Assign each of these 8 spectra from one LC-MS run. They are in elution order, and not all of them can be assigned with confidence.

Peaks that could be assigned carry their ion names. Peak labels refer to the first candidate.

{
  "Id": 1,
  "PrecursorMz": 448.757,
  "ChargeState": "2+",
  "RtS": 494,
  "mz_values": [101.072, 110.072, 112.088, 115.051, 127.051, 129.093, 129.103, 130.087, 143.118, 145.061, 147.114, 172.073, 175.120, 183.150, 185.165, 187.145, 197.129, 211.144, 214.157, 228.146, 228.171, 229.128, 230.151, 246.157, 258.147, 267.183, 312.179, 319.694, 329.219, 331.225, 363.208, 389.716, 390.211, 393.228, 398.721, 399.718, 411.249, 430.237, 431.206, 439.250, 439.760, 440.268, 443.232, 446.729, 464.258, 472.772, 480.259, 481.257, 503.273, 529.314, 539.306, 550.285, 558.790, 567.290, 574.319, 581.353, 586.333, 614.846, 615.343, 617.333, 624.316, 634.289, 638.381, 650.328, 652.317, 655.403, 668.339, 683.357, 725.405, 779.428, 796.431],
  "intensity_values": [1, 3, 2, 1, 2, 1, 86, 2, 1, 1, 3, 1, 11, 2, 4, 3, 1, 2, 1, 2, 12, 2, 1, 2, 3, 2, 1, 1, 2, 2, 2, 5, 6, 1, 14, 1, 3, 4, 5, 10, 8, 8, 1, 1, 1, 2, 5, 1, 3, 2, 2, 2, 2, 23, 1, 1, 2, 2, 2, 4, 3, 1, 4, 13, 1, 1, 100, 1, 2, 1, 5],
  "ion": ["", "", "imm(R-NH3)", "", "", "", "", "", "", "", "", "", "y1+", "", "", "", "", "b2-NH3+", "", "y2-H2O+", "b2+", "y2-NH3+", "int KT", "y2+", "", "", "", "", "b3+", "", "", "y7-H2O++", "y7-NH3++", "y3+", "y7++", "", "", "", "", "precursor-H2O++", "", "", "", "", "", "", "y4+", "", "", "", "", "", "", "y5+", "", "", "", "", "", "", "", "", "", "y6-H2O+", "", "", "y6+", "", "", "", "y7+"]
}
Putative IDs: {"VKTSSFAR at M+1": 0.99}
Calculated monoisotopic mass: 894.4923 Da
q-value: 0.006
Observed mass: 895.499 Da (M+1 peak)
Stretches of unproven order: none

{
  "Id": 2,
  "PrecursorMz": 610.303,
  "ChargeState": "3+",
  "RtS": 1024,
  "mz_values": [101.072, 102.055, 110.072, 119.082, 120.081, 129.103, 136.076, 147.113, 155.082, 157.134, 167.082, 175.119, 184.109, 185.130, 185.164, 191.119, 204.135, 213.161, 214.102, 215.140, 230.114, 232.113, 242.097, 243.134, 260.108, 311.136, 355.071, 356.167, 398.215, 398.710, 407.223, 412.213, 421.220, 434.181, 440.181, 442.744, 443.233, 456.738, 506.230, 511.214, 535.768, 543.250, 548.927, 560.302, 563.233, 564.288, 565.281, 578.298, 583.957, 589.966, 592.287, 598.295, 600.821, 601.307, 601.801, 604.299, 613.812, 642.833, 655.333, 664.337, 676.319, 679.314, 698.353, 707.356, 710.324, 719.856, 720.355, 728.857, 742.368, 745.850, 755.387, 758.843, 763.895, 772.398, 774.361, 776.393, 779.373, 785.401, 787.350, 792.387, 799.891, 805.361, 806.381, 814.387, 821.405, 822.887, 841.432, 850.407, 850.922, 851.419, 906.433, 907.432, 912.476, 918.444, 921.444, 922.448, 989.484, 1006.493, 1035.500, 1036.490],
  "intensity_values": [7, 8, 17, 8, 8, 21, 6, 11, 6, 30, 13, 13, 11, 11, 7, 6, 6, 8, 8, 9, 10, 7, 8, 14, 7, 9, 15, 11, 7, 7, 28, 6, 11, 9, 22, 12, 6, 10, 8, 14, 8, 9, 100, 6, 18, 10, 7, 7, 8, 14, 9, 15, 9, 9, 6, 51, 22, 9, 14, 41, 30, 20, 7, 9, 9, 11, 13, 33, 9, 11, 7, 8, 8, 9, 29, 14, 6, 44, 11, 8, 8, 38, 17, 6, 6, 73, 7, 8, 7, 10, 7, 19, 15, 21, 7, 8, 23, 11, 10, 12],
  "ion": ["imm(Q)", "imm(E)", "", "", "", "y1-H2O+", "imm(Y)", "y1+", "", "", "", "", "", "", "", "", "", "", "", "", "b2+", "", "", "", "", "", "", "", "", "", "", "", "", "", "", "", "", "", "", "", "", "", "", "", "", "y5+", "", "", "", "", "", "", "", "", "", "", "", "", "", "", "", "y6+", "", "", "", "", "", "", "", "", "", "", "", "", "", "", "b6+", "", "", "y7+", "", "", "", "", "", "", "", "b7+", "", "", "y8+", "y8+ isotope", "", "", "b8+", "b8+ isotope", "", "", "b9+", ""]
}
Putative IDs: {"TQYRTEAANLDASMQK at M+2": 0.80}
Observed mass: 1827.887 Da (M+2 peak)

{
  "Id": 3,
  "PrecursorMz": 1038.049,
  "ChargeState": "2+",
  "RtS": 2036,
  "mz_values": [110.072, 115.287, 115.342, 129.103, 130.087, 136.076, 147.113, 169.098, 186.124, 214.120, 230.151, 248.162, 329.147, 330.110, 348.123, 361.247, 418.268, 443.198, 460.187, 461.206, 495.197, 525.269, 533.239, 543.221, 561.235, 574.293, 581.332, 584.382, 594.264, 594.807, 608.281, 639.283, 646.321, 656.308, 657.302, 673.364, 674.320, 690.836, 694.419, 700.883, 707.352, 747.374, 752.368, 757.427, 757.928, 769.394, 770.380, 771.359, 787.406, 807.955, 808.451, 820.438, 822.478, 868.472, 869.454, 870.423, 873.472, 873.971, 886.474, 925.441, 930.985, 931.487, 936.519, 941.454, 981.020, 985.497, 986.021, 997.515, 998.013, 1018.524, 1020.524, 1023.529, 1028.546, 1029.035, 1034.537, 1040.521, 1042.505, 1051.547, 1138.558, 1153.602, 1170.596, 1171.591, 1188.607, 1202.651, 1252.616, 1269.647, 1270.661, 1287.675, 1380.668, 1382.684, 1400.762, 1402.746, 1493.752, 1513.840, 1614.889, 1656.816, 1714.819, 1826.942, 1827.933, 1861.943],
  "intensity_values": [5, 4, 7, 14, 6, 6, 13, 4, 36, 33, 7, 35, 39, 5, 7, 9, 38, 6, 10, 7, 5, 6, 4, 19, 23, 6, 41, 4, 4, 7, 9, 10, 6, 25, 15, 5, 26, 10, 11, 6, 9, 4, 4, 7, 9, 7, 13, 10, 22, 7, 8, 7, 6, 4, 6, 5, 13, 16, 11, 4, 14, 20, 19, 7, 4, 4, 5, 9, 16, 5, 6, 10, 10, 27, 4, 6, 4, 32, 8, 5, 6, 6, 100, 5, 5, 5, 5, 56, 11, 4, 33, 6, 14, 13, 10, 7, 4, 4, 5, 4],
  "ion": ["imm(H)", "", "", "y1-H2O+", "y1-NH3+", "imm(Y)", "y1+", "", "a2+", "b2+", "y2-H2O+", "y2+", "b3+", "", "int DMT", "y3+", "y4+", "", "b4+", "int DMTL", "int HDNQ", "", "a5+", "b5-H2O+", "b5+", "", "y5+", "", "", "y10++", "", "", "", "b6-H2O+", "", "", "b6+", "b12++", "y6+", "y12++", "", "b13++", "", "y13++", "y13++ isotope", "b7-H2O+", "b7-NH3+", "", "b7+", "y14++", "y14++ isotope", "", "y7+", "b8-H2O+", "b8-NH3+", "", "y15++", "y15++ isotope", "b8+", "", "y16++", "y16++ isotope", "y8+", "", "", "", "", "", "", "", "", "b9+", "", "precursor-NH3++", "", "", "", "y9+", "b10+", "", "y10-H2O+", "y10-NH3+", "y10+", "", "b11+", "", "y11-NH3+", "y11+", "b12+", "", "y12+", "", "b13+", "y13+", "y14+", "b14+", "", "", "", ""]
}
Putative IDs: {"NVDMTLLVHDNQIYGLTK at M+1": 0.99}
Calculated monoisotopic mass: 2073.0565 Da
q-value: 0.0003
Observed mass: 2074.083 Da (M+1 peak)
Stretches of unproven order: N1-V2

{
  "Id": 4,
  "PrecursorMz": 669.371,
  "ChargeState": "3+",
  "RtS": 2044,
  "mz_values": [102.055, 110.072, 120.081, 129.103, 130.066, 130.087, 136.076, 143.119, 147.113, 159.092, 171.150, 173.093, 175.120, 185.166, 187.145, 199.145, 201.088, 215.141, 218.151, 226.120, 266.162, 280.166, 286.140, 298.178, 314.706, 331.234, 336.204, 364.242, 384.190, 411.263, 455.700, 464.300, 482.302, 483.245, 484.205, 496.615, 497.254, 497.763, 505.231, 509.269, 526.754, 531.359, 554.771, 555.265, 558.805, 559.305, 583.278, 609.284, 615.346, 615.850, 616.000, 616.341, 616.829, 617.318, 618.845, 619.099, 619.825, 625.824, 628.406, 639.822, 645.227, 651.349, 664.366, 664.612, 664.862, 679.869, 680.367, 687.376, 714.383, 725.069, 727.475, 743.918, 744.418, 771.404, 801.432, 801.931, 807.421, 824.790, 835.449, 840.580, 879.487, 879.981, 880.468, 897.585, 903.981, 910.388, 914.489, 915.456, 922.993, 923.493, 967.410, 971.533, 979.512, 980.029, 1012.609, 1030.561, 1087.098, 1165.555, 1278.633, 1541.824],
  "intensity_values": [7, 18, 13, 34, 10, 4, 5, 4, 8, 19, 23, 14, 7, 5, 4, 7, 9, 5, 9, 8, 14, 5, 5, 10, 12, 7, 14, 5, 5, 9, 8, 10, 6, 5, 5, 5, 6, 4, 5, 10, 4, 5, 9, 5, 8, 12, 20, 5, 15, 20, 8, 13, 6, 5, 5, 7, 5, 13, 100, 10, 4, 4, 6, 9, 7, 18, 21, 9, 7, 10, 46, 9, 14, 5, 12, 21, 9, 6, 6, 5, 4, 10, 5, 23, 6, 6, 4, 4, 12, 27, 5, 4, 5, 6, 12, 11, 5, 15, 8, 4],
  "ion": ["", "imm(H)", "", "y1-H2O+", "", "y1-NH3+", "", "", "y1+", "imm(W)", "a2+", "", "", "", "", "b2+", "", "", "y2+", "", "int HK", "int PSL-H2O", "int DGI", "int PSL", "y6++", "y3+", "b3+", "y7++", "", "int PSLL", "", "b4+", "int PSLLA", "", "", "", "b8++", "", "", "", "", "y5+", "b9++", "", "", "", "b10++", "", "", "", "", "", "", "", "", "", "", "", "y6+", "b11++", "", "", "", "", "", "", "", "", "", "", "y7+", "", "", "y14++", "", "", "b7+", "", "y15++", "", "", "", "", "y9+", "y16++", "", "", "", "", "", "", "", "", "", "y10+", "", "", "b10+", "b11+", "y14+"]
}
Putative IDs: {"VVHKPMDWDGIVPSLLAK at M+1": 0.99}
Calculated monoisotopic mass: 2004.0867 Da
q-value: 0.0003
Observed mass: 2005.091 Da (M+1 peak)
Stretches of unproven order: P5-D7, S14-L15

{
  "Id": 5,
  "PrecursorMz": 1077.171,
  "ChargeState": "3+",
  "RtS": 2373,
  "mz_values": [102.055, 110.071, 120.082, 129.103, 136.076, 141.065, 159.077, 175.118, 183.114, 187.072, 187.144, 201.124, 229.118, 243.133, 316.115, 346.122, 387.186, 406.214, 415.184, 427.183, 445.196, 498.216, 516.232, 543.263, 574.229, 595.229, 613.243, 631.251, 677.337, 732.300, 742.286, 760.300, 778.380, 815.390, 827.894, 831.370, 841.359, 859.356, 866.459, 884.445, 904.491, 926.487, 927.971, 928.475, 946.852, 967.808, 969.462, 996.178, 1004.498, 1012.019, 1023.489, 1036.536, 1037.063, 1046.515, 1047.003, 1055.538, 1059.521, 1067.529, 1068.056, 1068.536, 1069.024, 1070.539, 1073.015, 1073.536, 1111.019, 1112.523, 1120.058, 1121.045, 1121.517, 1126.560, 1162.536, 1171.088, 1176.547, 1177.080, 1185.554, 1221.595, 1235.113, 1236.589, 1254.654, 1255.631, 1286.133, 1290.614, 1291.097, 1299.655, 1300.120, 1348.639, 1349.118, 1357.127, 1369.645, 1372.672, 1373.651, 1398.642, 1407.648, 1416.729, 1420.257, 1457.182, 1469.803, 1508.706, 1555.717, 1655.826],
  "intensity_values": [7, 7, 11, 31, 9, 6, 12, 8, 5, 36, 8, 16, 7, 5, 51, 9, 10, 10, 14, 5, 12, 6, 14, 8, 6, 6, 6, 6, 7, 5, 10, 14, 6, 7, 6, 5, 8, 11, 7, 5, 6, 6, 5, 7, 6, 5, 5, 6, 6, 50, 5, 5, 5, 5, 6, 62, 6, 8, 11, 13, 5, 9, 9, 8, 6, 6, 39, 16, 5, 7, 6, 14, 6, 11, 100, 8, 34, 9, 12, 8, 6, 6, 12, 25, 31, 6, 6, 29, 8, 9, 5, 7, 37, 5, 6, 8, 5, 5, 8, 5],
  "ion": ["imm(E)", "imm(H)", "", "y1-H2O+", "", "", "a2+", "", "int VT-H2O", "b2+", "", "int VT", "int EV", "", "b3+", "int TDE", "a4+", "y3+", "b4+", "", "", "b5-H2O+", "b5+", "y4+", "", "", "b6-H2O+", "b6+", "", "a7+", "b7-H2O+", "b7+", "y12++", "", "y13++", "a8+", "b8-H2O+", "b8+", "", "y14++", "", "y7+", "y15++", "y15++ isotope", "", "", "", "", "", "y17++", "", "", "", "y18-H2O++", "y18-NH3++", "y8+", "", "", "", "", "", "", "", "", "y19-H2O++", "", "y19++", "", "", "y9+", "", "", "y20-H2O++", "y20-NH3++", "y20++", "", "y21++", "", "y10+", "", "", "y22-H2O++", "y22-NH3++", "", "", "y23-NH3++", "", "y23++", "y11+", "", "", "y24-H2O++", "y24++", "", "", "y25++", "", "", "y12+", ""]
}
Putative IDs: {"GEEVTDEVMESPASIVWDQAENRLHMQK at M+1": 0.99}
Calculated monoisotopic mass: 3227.4863 Da
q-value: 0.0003
Observed mass: 3228.491 Da (M+1 peak)
Stretches of unproven order: G1-E2, E10-S11, P12-A13, N22-L24, M26-K28

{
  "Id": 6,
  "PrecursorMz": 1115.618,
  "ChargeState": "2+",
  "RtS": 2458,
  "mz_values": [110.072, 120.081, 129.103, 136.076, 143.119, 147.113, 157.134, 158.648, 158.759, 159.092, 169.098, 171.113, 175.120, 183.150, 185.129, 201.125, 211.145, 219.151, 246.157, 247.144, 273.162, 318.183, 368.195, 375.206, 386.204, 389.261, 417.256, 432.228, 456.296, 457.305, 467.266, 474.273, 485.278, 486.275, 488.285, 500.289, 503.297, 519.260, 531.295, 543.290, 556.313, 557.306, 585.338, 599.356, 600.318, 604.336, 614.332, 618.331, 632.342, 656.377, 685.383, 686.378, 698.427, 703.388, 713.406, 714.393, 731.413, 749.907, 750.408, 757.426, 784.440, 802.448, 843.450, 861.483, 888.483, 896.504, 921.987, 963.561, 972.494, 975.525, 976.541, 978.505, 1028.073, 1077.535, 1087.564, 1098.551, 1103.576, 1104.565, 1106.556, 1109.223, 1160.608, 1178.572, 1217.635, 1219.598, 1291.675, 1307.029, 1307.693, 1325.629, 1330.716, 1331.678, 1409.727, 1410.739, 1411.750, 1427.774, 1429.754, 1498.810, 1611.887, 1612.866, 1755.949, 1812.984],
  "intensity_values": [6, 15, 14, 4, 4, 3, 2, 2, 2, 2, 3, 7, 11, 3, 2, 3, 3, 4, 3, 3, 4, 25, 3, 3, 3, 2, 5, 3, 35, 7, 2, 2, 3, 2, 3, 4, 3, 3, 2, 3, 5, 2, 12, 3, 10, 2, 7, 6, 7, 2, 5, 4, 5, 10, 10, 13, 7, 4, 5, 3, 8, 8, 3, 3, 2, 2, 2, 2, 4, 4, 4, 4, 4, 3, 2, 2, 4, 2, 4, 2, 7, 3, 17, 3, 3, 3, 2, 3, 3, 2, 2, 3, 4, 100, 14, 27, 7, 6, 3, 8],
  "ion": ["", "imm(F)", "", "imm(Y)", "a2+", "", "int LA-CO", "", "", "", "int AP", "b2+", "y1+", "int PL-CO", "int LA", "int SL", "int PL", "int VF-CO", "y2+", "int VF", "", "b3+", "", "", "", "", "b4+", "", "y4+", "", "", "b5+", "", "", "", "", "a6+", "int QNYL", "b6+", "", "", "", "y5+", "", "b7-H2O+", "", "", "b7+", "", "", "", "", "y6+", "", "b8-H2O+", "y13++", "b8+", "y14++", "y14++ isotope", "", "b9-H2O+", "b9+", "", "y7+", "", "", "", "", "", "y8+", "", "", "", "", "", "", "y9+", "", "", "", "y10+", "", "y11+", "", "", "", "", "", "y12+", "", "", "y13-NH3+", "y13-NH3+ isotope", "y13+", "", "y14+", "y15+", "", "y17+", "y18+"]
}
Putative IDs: {"AVFVGGSLAPLGGQNYLEPLAR at M+1": 0.99}
Calculated monoisotopic mass: 2228.1954 Da
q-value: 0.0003
Observed mass: 2229.221 Da (M+1 peak)
Stretches of unproven order: A1-V2, P19-L20

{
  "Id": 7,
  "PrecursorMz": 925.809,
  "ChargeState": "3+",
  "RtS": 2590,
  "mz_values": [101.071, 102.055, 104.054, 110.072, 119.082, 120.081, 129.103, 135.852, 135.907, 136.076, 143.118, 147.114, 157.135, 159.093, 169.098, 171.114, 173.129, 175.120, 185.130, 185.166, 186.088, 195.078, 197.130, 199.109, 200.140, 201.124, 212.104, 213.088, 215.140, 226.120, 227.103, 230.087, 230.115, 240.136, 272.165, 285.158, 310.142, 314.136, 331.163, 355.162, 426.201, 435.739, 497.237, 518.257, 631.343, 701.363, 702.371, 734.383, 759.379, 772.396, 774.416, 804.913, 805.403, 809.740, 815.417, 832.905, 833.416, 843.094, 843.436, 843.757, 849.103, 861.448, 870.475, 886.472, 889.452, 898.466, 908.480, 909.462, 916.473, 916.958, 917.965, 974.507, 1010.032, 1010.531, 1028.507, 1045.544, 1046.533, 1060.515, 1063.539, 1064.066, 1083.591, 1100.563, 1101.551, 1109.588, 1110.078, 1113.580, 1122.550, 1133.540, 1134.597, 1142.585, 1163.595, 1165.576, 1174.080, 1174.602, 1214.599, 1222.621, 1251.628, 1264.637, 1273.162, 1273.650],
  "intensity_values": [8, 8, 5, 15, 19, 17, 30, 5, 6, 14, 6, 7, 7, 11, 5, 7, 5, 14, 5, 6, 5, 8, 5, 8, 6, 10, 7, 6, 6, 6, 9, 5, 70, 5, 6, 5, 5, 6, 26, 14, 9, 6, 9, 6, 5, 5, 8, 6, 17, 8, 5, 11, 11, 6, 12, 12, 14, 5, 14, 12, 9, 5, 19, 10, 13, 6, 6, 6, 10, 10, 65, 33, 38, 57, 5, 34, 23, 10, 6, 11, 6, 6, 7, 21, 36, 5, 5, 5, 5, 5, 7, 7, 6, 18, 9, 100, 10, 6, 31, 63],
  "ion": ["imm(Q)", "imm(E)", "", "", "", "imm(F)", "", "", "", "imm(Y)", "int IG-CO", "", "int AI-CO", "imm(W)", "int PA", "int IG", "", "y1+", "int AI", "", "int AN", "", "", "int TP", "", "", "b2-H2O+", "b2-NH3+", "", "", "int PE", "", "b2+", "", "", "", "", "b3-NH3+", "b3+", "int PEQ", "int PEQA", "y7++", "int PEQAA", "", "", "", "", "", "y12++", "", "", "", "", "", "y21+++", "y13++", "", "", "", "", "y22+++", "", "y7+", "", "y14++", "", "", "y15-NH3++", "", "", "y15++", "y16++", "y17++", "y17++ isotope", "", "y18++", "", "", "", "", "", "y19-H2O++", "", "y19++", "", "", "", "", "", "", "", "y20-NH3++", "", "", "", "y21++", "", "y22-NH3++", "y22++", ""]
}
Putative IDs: {"TQTPEQAAIGLFPNWSYAWPANRR at M+1": 0.99}
Calculated monoisotopic mass: 2773.3725 Da
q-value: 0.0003
Observed mass: 2774.405 Da (M+1 peak)
Stretches of unproven order: T1-Q2, P4-E5, P13-Y17, A18-R23

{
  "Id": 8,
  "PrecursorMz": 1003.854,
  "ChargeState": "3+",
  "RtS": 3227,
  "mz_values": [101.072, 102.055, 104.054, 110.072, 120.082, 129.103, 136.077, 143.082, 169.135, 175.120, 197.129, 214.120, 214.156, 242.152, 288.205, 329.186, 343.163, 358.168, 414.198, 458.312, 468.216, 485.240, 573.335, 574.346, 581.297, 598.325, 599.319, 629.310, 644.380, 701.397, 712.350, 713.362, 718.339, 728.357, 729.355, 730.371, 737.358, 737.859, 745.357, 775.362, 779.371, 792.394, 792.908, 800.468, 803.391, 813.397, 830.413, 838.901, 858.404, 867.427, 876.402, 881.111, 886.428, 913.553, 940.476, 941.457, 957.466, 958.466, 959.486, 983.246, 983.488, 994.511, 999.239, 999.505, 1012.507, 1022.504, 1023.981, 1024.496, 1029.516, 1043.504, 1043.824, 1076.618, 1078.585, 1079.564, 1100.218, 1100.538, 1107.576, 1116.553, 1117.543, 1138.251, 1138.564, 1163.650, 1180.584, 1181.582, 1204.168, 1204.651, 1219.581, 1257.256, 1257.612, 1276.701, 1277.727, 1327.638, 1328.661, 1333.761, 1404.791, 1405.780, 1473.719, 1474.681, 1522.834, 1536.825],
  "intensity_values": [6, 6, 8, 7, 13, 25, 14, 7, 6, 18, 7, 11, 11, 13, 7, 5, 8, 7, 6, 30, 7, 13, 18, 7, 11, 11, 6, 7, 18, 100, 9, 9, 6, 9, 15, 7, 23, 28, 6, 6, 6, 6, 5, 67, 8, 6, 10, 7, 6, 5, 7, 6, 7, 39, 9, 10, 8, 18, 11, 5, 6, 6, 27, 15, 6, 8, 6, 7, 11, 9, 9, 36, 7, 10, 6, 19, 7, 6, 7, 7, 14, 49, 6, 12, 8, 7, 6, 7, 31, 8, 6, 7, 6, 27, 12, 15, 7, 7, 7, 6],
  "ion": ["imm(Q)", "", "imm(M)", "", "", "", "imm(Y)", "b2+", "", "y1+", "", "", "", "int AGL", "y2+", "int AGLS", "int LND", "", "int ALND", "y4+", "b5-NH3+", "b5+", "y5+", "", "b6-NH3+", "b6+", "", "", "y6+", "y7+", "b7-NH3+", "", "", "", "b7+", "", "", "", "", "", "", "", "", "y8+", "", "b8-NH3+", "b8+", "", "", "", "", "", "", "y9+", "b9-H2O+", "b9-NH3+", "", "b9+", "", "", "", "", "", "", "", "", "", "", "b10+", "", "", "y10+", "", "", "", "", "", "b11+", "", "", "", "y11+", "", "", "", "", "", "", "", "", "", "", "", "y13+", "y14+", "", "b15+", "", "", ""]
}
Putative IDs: {"AALNDLMTQASGTQAMAGLSYLVGADGILR at M+1": 0.99}
Calculated monoisotopic mass: 3007.5107 Da
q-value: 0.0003
Observed mass: 3008.540 Da (M+1 peak)
Stretches of unproven order: L3-D5, G12-A15, G18-L19, G27-I28

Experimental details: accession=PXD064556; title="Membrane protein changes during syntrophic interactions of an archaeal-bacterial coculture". The study covers Nitratidesulfovibrio vulgaris str. Hildenborough and Methanococcus maripaludis S2. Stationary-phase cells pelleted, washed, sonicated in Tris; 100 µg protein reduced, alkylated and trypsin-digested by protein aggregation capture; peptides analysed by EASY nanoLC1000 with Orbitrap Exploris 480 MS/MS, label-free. Conditions of this sample: material: whole cells; medium: CCMA medium, anaerobic, 37 °C; time: stationary phase. The enzyme used for digestion was trypsin. Run on Orbitrap Exploris 480, fragmented with HCD.